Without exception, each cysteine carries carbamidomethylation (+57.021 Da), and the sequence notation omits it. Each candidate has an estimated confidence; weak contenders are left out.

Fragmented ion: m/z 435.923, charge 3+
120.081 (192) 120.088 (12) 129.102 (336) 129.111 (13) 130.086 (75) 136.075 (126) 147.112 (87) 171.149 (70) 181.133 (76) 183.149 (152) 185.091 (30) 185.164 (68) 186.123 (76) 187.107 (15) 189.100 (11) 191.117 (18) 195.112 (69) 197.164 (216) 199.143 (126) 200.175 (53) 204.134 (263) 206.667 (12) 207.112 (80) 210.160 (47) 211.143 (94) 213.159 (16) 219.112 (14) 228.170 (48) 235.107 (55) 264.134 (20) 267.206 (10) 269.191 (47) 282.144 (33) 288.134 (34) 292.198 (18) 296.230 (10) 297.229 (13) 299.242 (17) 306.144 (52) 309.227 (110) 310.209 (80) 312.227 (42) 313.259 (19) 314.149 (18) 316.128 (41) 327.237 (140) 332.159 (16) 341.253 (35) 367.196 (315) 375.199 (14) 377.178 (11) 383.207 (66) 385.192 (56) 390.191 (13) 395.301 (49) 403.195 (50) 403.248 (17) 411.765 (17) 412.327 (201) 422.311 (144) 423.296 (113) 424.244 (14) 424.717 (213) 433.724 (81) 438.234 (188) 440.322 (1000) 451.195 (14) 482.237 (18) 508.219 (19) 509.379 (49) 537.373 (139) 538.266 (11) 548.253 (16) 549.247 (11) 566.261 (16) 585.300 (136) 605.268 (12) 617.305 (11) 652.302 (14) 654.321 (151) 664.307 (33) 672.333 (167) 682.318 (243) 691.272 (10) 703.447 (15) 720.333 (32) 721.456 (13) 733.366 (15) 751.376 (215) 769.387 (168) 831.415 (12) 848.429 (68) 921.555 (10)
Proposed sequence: KVVIPPSFAYGK, near certain, 99%
Modifications: none; Formula: C64H100N14O15; Theoretical neutral mass: 1304.7493 Da; Intensity explained: 82%; Cleavages seen: 10 of 11; Taxon: Homo sapiens
Identified fragments: y1 = 147.112 | y2 = 204.134 | y3 = 367.196 | y4 = 438.234 | y5 = 585.300 | y6 = 672.333 | y7 = 769.387 | y7++ = 385.192 | y8++ = 433.724 | b2 = 228.170 | b3 = 327.237 | b4 = 440.322 | b5 = 537.373 | b5++ = 269.191 | b7 = 721.456 | y1-H2O = 129.102 | y1-NH3 = 130.086 | y2-H2O = 186.123 | y2-NH3 = 187.107 | y6-H2O = 654.321 | y7-H2O = 751.376 | y8-H2O = 848.429 | y8-H2O++ = 424.717 | b2-H2O = 210.160 | b2-NH3 = 211.143 | b3-H2O = 309.227 | b3-NH3 = 310.209 | b4-H2O = 422.311 | b4-NH3 = 423.296 | b7-H2O = 703.447 | b9-H2O = 921.555 | a2 = 200.175 | a3 = 299.242 | a4 = 412.327 | a5 = 509.379 | int(VV-CO) = 171.149 | int(PS) = 185.091 | int(VI-CO) = 185.164 | int(FA-CO) = 191.117 | int(PP) = 195.112 | int(VV) = 199.143 | int(SF-CO) = 207.112 | int(VI) = 213.159 | int(FA) = 219.112 | int(SF) = 235.107 | int(PPS-H2O) = 264.134 | int(PPS) = 282.144 | int(SFA-H2O) = 288.134 | int(SFA) = 306.144 | int(VVI) = 312.227 | int(PSF-H2O) = 314.149 | int(PSF) = 332.159 | int(PSFA) = 403.195 | int(PSFAY) = 566.261 | imm F = 120.081 | imm Y = 136.075

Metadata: Sample organism: Homo sapiens. Protease for the digest: trypsin. For these spectra the fragmentation method was HCD.